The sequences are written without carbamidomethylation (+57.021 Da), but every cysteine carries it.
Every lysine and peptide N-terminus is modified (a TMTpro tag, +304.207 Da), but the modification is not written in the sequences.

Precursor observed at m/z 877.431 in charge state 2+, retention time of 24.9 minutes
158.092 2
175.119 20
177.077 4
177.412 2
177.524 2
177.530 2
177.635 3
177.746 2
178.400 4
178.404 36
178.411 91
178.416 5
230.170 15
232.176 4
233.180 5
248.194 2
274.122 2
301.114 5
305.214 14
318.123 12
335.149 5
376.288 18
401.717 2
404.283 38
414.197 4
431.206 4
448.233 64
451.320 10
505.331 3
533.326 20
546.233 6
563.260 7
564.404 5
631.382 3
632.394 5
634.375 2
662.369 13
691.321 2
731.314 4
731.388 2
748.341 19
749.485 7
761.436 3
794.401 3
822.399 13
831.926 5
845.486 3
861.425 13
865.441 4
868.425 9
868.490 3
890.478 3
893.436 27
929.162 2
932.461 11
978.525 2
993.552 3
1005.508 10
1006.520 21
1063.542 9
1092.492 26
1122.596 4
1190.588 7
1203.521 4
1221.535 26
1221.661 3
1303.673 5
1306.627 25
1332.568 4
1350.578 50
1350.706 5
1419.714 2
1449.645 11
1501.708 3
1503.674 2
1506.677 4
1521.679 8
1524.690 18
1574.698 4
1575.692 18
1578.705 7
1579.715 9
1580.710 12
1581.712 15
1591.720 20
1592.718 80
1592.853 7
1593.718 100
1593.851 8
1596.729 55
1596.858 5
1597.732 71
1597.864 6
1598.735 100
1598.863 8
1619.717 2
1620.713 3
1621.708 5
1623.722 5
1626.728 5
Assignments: y3 (448.233) | y11 (1350.578) | b1 (404.283) | b5 (893.436) | y9 (1092.492) | y10 (1221.535) | b9 (1306.627) | b6 (1006.520) | b2 (533.326) | y1 (175.119) | y6 (748.341) | a1 (376.288) | whole tag (305.214) | b3 (662.369) | b4 (822.399) | y7 (861.425) | y2-NH3 (318.123) | y8 (932.461) | prec-H2O(2+) (868.425) | b7 (1063.542) | y4 (563.260) | y4-NH3 (546.233) | int. GQD (301.114) | y2 (335.149) | y10-H2O (1203.521) | y6-NH3 (731.314) | a5 (865.441) | int. LGQD (414.197) | y11-H2O (1332.568) | y3-NH3 (431.206) | a4 (794.401) | a2 (505.331) | a6 (978.525) | a3 (634.375) | y1-NH3 (158.092) | y5 (691.321) | b10 (1419.714)
Peptide call: VEECALGQDLCR (near certain, 99%)
Modifications: only the fixed ones
Formula: C65[13C]7H121N19[15N]2O25S2
Theoretical neutral mass: 1752.8459 Da
Bond coverage: 11 of 11
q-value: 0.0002
Measured neutral mass: 1752.847 Da
Residues whose order the peaks leave open: none

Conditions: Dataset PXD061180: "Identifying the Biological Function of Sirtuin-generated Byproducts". The specimen is from Homo sapiens. Recorded for this sample: strain: HCT116; material: cell lysate; extract: soluble fraction after 48-58 °C heat gradient; multiplexed treatments: water control, O-acetyl-ADP-ribose, ADP-ribose, nicotinamide, NAD, AMP (1 mM each). The protease used was trypsin. Instrument: Orbitrap Fusion Lumos (fragmentation by HCD).